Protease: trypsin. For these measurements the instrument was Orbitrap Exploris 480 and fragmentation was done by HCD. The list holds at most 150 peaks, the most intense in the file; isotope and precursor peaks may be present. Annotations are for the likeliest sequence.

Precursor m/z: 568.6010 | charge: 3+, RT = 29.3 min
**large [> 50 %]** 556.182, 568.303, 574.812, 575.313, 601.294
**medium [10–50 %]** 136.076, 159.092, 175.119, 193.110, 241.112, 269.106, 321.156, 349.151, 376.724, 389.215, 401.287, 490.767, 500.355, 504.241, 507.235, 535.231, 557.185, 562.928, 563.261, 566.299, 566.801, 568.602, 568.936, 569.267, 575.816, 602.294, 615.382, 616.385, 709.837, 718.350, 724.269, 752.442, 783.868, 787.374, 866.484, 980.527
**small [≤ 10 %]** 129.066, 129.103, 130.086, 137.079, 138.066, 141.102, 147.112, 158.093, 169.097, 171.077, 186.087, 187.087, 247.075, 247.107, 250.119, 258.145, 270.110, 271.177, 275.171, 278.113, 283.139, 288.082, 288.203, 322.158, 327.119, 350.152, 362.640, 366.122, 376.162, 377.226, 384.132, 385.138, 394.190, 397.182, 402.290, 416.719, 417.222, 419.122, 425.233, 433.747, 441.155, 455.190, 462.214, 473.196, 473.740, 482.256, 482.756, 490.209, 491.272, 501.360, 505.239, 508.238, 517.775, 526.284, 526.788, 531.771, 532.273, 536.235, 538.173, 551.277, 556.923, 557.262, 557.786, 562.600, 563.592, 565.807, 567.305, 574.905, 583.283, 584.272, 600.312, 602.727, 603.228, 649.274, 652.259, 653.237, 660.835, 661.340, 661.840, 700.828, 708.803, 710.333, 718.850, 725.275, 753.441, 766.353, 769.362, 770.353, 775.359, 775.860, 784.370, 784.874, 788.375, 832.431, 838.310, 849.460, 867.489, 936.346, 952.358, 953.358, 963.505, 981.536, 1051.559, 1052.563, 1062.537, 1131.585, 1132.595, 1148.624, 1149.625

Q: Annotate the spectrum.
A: 141.102 is internal PA-CO, 158.093 is y1-NH3, 169.097 is internal PA, 175.119 is y1, 186.087 is internal AN, 241.112 is a2, 247.075 is internal MD, 269.106 is b2, 270.110 is internal GDP, 271.177 is y2-NH3, 283.139 is internal PAN, 288.082 is internal DGD, 288.203 is y2, 327.119 is b6²⁺, 362.640 is b7²⁺, 366.122 is b3-H2O, 376.724 is y6²⁺, 377.226 is y6²⁺ 13C, 384.132 is b3, 385.138 is internal DGDP, 397.182 is internal PANN, 401.287 is y3, 402.290 is y3 13C, 419.122 is internal MDGD, 425.233 is y7-NH3²⁺, 433.747 is y7²⁺, 441.155 is b4, 482.256 is y8-NH3²⁺, 482.756 is y8-NH3²⁺ 13C, 490.767 is y8²⁺, 491.272 is y8²⁺ 13C, 500.355 is y4, 501.360 is y4 13C, 517.775 is y9-NH3²⁺, 526.284 is y9²⁺, 526.788 is y9²⁺ 13C, 538.173 is b5-H2O, 556.182 is b5, 557.185 is b5 13C, 562.600 is prec-H2O³⁺, 562.928 is prec-NH3³⁺, 563.261 is prec-NH3³⁺ 13C, 563.592 is prec-NH3³⁺ 13C2, 565.807 is y10-H2O²⁺, 566.299 is y10-NH3²⁺, 566.801 is y10-NH3²⁺ 13C, 567.305 is y10-NH3²⁺ 13C2, 568.602 is prec³⁺, 568.936 is prec³⁺ 13C, 569.267 is prec³⁺ 13C2, 574.812 is y10²⁺, 575.313 is y10²⁺ 13C, 575.816 is y10²⁺ 13C2, 602.727 is b11²⁺, 603.228 is b11²⁺ 13C, 615.382 is y5, 616.385 is y5 13C, 652.259 is b12²⁺, 653.237 is b6, 660.835 is y12²⁺, 661.340 is y12²⁺ 13C, 661.840 is y12²⁺ 13C2, 708.803 is b13²⁺, 709.837 is y13-NH3²⁺, 710.333 is y13-NH3²⁺ 13C, 718.350 is y13²⁺, 718.850 is y13²⁺ 13C, 724.269 is b7, 725.275 is b7 13C, 752.442 is y6, 753.441 is y6 13C, 775.359 is y14-NH3²⁺, 775.860 is y14-NH3²⁺ 13C, 783.868 is y14²⁺, 784.370 is y14²⁺ 13C, 784.874 is y14²⁺ 13C2, 838.310 is b8, 849.460 is y7-NH3, 866.484 is y7, 867.489 is y7 13C, 952.358 is b9, 953.358 is b9 13C, 963.505 is y8-NH3, 980.527 is y8, 981.536 is y8 13C, 1051.559 is y9, 1052.563 is y9 13C, 1131.585 is y10-NH3, 1132.595 is y10-NH3 13C, 1148.624 is y10, 1149.625 is y10 13C

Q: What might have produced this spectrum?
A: HMDGDPANNHDVLLR
Reliability: secure

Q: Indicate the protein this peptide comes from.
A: Lipoprotein (Pden_0431, A1AZ51), residues 182 to 196.

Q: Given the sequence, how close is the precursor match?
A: The expected m/z is 568.6021, making the error -2.0 ppm.

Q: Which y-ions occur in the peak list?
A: y1, y2, y3, y4, y5, y6, y7, y8, y9, y10, y12, y13 and y14.

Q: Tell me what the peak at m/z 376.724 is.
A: You are looking at y6²⁺ at m/z 376.724, which corresponds to the last 6 residues (HDVLLR), charge 2+.